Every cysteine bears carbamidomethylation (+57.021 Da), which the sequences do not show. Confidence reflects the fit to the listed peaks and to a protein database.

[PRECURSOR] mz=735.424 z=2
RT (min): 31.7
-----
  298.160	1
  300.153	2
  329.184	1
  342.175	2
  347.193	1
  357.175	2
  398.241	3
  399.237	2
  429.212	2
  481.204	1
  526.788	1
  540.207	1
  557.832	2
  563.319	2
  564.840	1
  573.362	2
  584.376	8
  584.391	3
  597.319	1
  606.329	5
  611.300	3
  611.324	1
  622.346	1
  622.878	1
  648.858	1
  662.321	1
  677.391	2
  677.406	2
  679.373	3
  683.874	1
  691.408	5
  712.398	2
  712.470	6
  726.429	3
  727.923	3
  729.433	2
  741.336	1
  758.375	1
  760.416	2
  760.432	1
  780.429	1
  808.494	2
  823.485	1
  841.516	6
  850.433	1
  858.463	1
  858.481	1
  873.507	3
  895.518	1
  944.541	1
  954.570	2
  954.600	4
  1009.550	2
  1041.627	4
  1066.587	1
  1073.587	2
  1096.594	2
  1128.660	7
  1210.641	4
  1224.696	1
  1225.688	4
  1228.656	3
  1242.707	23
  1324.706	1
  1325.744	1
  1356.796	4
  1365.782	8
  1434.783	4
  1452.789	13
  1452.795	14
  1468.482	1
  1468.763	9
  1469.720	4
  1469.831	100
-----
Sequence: NLNSSLEKPNIIK
Chance of being right: 99%
Backbone bonds with an ion: 8 of 12; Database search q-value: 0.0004; Measured neutral mass: 1468.833 Da; Peptide ends: one end was not made by the enzyme
Fragment assignments:
* 584.376 = y5
* 712.470 = y6
* 841.516 = y7
* 954.600 = y8
* 1041.627 = y9
* 1128.660 = y10
* 564.840 = y10²⁺
* 1242.707 = y11
* 342.175 = b3
* 429.212 = b4
* 758.375 = b7
* 1210.641 = b11
* 1224.696 = y11-H2O
* 1225.688 = y11-NH3
* 611.324 = b6-H2O
* 741.336 = b7-NH3
* 597.319 = b11-NH3²⁺
* 1469.831 = prec

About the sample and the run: The sample analysed here came from Chryseobacterium nematophagum. Experimental condition: material: culture supernatant (secreted proteins); time: overnight culture; extract: TCA precipitation. The protease here was trypsin. Which instrument? timsTOF HT.